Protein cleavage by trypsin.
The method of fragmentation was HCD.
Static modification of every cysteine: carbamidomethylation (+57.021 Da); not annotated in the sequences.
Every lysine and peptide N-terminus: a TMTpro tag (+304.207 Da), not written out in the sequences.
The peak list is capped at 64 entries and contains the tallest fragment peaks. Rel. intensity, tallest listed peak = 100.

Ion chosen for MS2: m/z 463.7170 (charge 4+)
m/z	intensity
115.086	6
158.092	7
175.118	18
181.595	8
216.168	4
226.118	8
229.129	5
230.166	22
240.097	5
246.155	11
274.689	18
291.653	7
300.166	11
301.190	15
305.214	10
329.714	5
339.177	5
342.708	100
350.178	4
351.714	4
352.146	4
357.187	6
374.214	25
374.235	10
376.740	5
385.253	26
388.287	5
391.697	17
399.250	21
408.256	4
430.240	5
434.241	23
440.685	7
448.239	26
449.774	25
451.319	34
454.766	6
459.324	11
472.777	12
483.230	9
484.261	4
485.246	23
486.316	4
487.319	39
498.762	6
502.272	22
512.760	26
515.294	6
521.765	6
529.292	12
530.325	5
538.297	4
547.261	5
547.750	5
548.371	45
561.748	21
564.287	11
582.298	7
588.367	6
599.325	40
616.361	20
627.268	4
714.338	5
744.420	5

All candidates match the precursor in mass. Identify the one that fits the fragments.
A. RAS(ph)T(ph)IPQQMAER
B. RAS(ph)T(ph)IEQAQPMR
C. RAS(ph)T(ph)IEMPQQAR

Option C: RAS(ph)T(ph)IEMPQQAR. Matching the b and y ions to the spectrum gives 3 for A, 4 for B and 10 for C.

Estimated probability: 0.99
Peak identities:
158.092	y_1-NH3
175.118	y_1
229.129	y_2-NH3
246.155	y_2
291.653	y_5-NH3++
300.166	y_5++
301.190	b_3-H3PO4++
305.214	cleaved tag
350.178	b_3++
357.187	y_3-NH3
374.214	y_3
391.697	b_4-H3PO4++
440.685	b_4++
448.239	b_5-H3PO4++
484.261	y_4-H2O
485.246	y_4-NH3
502.272	y_4
512.760	b_6-H3PO4++
561.748	b_6++
582.298	y_5-NH3
599.325	y_5
627.268	b_7++